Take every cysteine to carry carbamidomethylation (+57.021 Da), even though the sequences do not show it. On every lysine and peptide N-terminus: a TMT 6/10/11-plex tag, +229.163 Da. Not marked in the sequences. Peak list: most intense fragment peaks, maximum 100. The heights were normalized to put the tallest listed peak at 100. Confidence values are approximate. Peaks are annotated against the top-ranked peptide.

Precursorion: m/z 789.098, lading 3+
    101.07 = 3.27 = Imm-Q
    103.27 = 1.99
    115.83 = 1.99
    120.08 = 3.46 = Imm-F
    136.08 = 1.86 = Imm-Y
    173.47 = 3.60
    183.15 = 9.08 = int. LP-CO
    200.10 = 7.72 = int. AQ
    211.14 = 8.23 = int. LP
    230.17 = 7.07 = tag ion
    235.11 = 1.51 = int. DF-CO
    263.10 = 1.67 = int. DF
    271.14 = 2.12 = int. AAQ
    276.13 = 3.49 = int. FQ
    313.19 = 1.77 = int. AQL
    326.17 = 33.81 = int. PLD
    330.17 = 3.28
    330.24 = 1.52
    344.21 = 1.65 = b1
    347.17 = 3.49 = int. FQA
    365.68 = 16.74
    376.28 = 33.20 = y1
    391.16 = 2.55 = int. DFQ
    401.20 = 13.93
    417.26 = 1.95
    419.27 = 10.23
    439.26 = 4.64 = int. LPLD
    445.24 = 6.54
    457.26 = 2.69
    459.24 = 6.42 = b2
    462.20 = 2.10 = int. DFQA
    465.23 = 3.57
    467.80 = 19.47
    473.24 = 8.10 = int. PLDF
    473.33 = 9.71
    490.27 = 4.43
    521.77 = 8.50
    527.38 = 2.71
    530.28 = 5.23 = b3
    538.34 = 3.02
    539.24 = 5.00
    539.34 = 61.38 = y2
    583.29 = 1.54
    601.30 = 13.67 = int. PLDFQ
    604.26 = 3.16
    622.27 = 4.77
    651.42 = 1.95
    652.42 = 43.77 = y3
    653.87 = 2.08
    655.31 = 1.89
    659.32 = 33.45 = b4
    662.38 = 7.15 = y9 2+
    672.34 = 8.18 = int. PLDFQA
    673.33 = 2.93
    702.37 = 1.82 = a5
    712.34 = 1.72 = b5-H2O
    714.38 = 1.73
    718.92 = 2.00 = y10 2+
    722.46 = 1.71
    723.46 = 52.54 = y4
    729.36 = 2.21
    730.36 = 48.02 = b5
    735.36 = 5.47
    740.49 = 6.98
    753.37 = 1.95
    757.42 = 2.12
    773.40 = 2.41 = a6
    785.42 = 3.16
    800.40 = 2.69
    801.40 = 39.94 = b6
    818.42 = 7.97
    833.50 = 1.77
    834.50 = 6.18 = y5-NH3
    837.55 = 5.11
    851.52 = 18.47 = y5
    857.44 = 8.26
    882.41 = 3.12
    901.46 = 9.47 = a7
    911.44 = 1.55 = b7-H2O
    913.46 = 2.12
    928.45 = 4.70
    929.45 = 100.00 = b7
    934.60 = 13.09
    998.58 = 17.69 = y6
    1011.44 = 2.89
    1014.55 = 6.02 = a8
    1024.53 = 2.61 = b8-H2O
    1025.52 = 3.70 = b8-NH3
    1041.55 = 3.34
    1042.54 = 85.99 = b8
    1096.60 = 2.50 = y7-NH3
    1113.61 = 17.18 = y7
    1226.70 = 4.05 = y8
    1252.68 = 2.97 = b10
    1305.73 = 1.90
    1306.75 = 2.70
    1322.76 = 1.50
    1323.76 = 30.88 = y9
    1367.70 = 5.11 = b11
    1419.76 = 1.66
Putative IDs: {"NDAEAAQLPLDFQALYK": "99%"}
Molecular formula: C102[13C]8H171N23[15N]2O32
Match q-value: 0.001
Precursor neutral mass: 2364.272 Da
Stretches of unproven order: none

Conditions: The sample was prepared from Chlamydomonas reinhardtii. Conditions of this sample: material: extracellular vesicles from culture medium. Cleavage enzyme: trypsin. MS2 spectra: HCD, acquired on Orbitrap Fusion.